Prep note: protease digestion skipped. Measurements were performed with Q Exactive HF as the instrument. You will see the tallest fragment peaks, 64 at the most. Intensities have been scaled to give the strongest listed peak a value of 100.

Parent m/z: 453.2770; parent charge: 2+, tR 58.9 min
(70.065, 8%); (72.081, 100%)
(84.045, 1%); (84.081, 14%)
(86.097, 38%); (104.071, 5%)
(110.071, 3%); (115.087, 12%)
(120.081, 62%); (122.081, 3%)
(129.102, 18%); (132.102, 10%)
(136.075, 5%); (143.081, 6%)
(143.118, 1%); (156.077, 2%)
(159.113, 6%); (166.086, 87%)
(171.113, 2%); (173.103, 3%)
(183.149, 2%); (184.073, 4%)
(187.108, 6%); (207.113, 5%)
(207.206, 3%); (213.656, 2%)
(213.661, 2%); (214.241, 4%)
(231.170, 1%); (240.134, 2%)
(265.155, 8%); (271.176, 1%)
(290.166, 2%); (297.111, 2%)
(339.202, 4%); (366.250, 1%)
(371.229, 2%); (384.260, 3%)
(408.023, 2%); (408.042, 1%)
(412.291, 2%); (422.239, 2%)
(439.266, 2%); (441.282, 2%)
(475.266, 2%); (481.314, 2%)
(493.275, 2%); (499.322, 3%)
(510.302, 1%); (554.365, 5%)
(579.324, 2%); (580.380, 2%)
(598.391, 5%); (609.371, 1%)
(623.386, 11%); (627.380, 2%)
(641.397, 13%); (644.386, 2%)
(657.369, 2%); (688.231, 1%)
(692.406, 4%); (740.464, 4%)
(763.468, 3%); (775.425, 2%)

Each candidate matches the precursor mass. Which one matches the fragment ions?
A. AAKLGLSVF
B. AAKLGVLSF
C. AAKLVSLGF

Option A: AAKLGLSVF. Count the b and y ions that match: 10 for A, 7 for B and 6 for C.

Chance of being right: 0.99
Peak annotations:
ion	m/z
V immonium	72.08
K-NH3 immonium	84.08
L/I immonium	86.10
a2	115.09
F immonium	120.08
b2	143.08
int LG-CO	143.12
int SV-CO	159.11
y1	166.09
int LG	171.11
int SV	187.11
y2	265.16
b3	271.18
b4-H2O	366.25
int LGLS	371.23
b4	384.26
int KLGL	412.29
b5	441.28
b6	554.37
b7-H2O	623.39
b7	641.40
b8	740.46
y7	763.47